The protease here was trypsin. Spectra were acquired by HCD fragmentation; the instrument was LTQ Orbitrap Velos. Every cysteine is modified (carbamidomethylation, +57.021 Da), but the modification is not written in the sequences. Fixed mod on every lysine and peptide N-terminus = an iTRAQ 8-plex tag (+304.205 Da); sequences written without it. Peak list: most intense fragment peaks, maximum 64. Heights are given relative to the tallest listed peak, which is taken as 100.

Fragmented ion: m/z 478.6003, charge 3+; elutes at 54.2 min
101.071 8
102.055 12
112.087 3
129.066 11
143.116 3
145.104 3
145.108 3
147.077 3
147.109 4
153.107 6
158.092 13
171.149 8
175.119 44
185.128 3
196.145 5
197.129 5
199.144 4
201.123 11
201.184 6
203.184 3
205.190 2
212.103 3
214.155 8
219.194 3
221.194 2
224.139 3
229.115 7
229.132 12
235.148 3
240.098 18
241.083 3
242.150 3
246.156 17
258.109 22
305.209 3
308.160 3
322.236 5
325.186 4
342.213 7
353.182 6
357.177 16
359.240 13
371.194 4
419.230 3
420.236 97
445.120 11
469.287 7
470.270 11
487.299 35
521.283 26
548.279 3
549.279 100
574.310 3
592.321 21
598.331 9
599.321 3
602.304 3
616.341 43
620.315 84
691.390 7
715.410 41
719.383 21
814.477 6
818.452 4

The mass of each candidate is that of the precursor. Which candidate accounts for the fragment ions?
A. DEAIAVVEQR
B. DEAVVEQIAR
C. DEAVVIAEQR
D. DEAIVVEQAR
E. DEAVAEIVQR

Answer: B
The number of matched b and y ions is 5 for A, 12 for B, 9 for C, 7 for D and 7 for E.

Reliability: 99%
Peak annotations: 101.071 [imm Q]; 102.055 [imm E]; 112.087 [imm R-NH3]; 158.092 [y1-NH3]; 171.149 [internal-VV-CO]; 175.119 [y1]; 185.128 [internal-IA]; 199.144 [internal-VV]; 201.123 [internal-VE-CO]; 214.155 [internal-QI-CO]; 229.115 [internal-VE]; 229.132 [y2-NH3]; 240.098 [internal-EQ-H2O]; 242.150 [internal-QI]; 246.156 [y2]; 258.109 [internal-EQ]; 305.209 [intact tag]; 342.213 [y3-NH3]; 353.182 [internal-EQI-H2O]; 357.177 [internal-VEQ]; 359.240 [y3]; 371.194 [internal-EQI]; 420.236 [b1]; 469.287 [y4-H2O]; 470.270 [y4-NH3]; 487.299 [y4]; 521.283 [a2]; 549.279 [b2]; 592.321 [a3]; 598.331 [y5-H2O]; 602.304 [b3-H2O]; 616.341 [y5]; 620.315 [b3]; 691.390 [a4]; 715.410 [y6]; 719.383 [b4]; 814.477 [y7]; 818.452 [b5]